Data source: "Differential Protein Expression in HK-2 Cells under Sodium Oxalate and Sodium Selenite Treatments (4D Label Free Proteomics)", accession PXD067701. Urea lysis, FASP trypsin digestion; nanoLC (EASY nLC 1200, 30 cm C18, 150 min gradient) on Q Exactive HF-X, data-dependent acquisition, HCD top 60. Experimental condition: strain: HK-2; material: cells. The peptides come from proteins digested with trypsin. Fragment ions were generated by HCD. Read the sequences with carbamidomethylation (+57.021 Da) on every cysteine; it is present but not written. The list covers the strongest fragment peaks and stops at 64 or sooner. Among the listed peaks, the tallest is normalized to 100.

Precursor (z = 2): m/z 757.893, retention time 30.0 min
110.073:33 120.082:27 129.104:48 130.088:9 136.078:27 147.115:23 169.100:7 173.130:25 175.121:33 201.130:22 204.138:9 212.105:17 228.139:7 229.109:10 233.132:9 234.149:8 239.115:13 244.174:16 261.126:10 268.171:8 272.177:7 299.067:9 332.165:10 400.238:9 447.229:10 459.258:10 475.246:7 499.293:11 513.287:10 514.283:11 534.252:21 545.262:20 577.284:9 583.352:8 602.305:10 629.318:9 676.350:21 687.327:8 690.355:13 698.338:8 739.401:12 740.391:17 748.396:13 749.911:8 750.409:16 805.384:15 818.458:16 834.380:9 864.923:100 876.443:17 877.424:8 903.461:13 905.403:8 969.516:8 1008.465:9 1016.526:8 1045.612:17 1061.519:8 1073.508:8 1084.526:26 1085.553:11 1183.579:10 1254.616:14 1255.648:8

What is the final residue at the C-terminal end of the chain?
Arginine, written R.

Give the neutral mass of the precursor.
First m/z − 1.00728, then × 2: 1513.771 Da.

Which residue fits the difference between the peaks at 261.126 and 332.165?
The residue mass of alanine (A) is 71.037, which matches the gap of 71.039.

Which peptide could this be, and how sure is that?
YPAVDEQETPLPR
Conf.: 90%

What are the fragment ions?
ion	m/z
imm Y	136.08
y1	175.12
a2	233.13
b2	261.13
y2	272.18
b3	332.17
y9-NH3 2+	534.25
y5	583.35
y12 2+	676.35
y8	969.52
y9	1084.53
y10	1183.58
y11	1254.62

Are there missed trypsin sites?
Zero.